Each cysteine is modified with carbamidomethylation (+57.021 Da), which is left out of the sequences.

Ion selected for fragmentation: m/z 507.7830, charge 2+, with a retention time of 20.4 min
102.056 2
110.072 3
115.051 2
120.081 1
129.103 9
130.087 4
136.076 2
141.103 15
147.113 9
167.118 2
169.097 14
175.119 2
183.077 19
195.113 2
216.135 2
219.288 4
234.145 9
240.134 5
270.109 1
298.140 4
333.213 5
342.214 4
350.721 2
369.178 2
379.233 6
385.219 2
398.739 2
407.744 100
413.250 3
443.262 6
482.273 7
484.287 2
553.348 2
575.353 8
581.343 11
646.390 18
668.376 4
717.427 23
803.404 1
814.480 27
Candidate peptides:
  (+42.01)-SAPAAK(+114.04)VSK	very high, 99%
Molecular formula: C43H75N13O15
Theoretical neutral mass: 1013.5506 Da
Precursor mass error: +0.9 ppm
Share of listed intensity explained: 91%
Protein match: Isoform 2 of Protein SET (SET, Q01105-2)
Location: 2-10
Neutral mass: 1013.551 Da
Ions assigned: 407.74 = y7++, 814.48 = y7+, 717.43 = y6+, 183.08 = b2-H2O+, 646.39 = y5+, 141.10 = internal AP-CO, 169.10 = internal AP, 581.34 = internal PAAK(+114.04)V, 234.15 = y2+, 129.10 = y1-H2O+, 147.11 = y1+, 575.35 = y4+, 482.27 = internal PAAK(+114.04), 443.26 = y8++, 333.21 = y3+, 240.13 = internal APA, 668.38 = internal PAAK(+114.04)VS, 298.14 = b3+, 130.09 = y1-NH3+, 342.21 = internal K(+114.04)V, 413.25 = internal AK(+114.04)V, 484.29 = internal AAK(+114.04)V, 369.18 = b4+, 216.14 = y2-H2O+, 398.74 = y7-H2O++, 102.06 = a1+, 385.22 = internal AAK(+114.04)

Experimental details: Species of origin: Homo sapiens. The study develops a data-independent acquisition workflow for antibody-enriched diGly (ubiquitin remnant) peptides and applies it to TNF signaling and the circadian ubiquitinome in human cell lines. Sample conditions: strain: U2OS; material: cells; treatment: MG132 (proteasome inhibitor); dose: 10 µM; time: 4 h; medium: DMEM with 10% fetal bovine serum; extract: diGly (K-ε-GG) antibody enrichment; fraction: pool P1. The enzyme used for digestion was trypsin. The fragmentation method was HCD, and the measurements were made on Q Exactive.